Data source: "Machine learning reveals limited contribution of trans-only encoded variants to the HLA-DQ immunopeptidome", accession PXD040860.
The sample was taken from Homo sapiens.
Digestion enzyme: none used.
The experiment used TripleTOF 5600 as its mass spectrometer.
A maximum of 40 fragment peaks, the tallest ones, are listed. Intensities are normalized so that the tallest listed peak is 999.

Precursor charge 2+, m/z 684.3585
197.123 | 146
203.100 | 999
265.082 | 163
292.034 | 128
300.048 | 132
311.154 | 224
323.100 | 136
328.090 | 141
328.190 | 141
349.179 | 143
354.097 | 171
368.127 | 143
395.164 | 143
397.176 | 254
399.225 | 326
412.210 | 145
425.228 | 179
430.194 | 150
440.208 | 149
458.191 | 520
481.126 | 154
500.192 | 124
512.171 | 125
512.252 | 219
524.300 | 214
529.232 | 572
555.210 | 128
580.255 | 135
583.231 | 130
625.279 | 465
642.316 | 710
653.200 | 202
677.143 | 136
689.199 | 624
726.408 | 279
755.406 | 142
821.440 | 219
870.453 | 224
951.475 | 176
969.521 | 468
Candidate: DDNIAIIDVPVPS
Confidence: 0.99
Close rivals: none found
Calculated mass: 1366.6980 Da | Precursor mass error: +3.2 ppm | Explained intensity: 53% | Bond coverage: 7 of 12 | Neutral mass: 1366.702 Da | Residues the ladder does not order: D1-I4, P10-V11, P12-S13
Fragment ions:
* 203.10 = y2+
* 642.32 = b6+
* 529.23 = b5+
* 458.19 = b4+
* 969.52 = b9+
* 625.28 = b6-NH3+
* 399.23 = y4+
* 726.41 = y7+
* 870.45 = b8+
* 951.48 = b9-H2O+
* 430.19 = a4+
* 755.41 = b7+
* 328.09 = b3-NH3+
* 328.19 = int(IDV)